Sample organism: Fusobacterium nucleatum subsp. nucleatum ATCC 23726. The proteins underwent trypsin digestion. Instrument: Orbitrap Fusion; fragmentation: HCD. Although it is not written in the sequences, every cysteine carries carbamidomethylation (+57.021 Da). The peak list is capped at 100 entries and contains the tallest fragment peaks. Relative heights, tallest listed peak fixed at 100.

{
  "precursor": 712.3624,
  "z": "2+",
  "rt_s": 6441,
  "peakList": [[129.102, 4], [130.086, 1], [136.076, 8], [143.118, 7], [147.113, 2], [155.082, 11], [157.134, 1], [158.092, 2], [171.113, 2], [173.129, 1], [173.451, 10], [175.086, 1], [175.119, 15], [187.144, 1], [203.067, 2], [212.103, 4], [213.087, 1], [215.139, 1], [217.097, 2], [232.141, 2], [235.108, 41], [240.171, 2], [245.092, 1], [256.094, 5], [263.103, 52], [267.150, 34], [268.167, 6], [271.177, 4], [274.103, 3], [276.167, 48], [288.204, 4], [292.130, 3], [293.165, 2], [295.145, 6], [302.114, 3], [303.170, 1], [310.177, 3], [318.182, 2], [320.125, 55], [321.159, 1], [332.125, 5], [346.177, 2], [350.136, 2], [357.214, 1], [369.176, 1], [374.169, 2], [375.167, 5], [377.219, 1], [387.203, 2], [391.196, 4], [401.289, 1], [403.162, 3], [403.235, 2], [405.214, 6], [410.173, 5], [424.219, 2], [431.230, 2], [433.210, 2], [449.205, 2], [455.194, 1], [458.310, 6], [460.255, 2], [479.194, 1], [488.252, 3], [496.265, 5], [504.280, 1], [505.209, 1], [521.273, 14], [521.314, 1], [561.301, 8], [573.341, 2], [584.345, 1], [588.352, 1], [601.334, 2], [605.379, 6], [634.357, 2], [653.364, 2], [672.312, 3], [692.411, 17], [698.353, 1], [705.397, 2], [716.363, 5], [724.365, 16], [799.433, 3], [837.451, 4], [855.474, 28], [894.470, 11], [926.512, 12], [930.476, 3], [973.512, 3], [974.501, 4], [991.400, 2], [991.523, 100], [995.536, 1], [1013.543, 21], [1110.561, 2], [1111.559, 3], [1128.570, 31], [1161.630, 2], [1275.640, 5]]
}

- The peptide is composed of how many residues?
  A total of 13 residues.

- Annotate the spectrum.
  y1 +R 175.119, y2 +T 276.167, y3 +D 391.196, y4 +I 504.280, y5 +G 561.301, y6 +Y 724.365, y7 +I 837.451, y8 +G 894.470, y9 +P 991.523, y9++ 496.265, y11 +GI 1161.630, b2 +DF 263.103, b3 +G 320.125, b4 +I 433.210, y1-NH3 158.092, y3-NH3 374.169, y9-H2O 973.512, y9-NH3 974.501, b2-H2O 245.092, b3-H2O 302.114, a2 235.108, a3 292.130, a4 405.214, internal GI-CO 143.118, internal PG 155.082, internal GI 171.113, internal GIP 268.167, internal FGI 318.182, internal PGIY 431.230, internal YGID 449.205, internal PGIYG 488.252, internal PGIYGI 601.334, imm(Y) 136.076

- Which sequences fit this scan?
  #1 DFGIPGIYGIDTR (firm, 99%)